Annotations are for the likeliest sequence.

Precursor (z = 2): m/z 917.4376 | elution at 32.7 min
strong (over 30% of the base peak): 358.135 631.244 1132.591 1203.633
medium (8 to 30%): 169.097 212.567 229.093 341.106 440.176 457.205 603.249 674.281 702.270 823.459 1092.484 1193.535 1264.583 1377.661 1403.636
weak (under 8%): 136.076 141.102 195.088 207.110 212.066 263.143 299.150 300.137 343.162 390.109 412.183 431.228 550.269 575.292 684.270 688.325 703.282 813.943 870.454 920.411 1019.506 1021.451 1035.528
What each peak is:
| m/z | ion |
|---|---|
| 575.292 | y5 |
| 920.411 | y8 |
| 1021.451 | y9 |
| 1092.484 | y10 |
| 1193.535 | y11 |
| 1264.583 | y12 |
| 1377.661 | y13 |
| 229.093 | b2 |
| 358.135 | b3 |
| 457.205 | b4 |
| 212.066 | b2-NH3 |
| 341.106 | b3-NH3 |
| 440.176 | b4-NH3 |
| 343.162 | internal NEV |
Best match: NNEVLATATTDEFGH[Oxidation]AK (about even, 60%); else none of these (about even, 40%)
Neutral mass: 1832.861 Da

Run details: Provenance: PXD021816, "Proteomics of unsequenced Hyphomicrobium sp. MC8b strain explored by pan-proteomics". The sample was taken from Hyphomicrobium sp. MC8b. Conditions of this sample: strain: MC8b; material: cells; medium: mineral minimal medium; time: exponential phase; genome: PRJEB40967. Proteolysis: trypsin. The instrument used was Q Exactive HF.